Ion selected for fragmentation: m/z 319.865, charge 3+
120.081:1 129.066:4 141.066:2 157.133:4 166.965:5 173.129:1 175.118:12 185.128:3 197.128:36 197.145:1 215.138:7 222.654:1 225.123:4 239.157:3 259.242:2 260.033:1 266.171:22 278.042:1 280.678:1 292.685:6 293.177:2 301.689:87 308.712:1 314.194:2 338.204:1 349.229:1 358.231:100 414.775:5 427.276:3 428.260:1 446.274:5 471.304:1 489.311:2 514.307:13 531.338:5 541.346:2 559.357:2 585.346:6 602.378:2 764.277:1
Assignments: 175.118: y1 +R, 222.654: y3²⁺ +LR, 531.338: y4 +S, 266.171: y4²⁺, 602.378: y5 +A, 301.689: y5²⁺, 358.231: y6²⁺ +L, 239.157: y6³⁺, 414.775: y7²⁺ +L, 427.276: y3-NH3, 514.307: y4-NH3, 585.346: y5-NH3, 292.685: y5-H2O²⁺, 293.177: y5-NH3²⁺, 349.229: y6-H2O²⁺, 225.123: b2-H2O, 338.204: b3-H2O, 215.138: a2, 314.194: precursor-NH3³⁺, 157.133: internal LA-CO, 185.128: internal LA, 428.260: internal ASLR
Peptide candidates: {"ELLASLRR": 0.95}
Modifications: none; Elemental formula: C41H76N14O12; Theoretical neutral mass: 956.5767 Da; Cleavages seen: 6 of 7; Protein: FAS-associated death domain protein (FADD, Q13158); Taxon: Homo sapiens; Order not fixed by the main ion series: L6-R7

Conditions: Species of origin: Homo sapiens. Digestion enzyme: trypsin. Fragmented using HCD.